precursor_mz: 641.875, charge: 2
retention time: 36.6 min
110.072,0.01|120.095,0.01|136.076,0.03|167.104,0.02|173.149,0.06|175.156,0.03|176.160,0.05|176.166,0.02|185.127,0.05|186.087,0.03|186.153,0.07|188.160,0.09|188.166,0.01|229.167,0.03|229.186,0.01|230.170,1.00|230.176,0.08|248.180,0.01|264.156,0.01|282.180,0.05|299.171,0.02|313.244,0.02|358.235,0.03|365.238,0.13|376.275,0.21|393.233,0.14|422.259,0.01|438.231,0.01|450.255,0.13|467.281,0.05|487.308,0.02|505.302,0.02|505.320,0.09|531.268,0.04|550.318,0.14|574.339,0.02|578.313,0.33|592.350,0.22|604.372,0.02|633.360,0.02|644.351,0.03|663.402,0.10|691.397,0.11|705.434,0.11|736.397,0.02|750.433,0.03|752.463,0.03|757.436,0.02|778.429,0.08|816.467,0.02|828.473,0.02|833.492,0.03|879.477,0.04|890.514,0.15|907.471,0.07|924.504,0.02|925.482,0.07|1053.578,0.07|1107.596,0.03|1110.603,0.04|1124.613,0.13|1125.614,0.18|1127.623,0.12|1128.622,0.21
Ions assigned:
y1 +K[+229.1629]: 376.28
y2 +E: 505.32
y3 +S: 592.35
y4 +L: 705.43
y5 +Q: 833.49
y6 +G: 890.51
b1 +[+229.1629]-Y: 393.23
b2 +G: 450.26
b3 +Q: 578.31
b4 +L: 691.40
b5 +S: 778.43
b6 +E: 907.47
y2-H2O: 487.31
y3-H2O: 574.34
y5-NH3: 816.47
a1: 365.24
a2: 422.26
a3: 550.32
a4: 663.40
a5: 750.43
a6: 879.48
parent-NH3^2+: 633.36
int GQ: 186.09
int GQL: 299.17
immonium Y: 136.08
cleaved tag: 230.17
Top hit: [+229.1629]-YGQLSEK[+229.1629], probability 99%
PTMs: a TMT 6/10/11-plex tag on the N-terminus and a TMT 6/10/11-plex tag on K7
Monoisotopic mass: 1281.7334 Da
From protein: Programmed cell death protein 5 (PDCD5, O14737)
Position in protein: 80-86

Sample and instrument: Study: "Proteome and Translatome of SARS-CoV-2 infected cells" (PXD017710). This sample is of Homo sapiens origin. Proteolysis was carried out with trypsin. MS/MS on Q Exactive HF, fragmentation by HCD.